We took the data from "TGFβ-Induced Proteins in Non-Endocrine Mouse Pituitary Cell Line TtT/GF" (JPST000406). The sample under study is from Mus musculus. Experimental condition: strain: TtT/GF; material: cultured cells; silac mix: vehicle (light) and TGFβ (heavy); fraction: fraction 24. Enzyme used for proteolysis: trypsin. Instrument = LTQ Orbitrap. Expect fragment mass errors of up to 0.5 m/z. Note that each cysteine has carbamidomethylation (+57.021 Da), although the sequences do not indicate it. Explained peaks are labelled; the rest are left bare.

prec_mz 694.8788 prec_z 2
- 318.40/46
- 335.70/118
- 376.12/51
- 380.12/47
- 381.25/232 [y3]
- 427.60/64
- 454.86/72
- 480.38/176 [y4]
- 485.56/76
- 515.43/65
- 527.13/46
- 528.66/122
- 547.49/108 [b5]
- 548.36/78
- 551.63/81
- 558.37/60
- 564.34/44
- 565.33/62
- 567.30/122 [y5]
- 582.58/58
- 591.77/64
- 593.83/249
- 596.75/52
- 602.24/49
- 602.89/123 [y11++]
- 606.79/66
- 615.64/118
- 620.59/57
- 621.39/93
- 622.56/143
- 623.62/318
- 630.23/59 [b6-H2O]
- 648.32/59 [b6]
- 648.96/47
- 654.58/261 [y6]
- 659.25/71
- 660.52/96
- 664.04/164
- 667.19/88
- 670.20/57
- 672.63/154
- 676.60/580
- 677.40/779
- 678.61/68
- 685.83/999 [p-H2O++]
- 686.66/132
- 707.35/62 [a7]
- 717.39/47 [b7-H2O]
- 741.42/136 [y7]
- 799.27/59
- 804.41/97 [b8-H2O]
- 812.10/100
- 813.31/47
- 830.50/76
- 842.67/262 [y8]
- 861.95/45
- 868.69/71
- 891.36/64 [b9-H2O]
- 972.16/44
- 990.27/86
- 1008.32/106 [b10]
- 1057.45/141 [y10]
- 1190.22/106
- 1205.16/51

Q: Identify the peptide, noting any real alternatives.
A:
1. ALFSQTSSSVSLR[Label:13C(6)], probability 99%

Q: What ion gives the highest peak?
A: The peak at m/z 685.83 belongs to p-H2O++, i.e. the whole peptide after loss of water.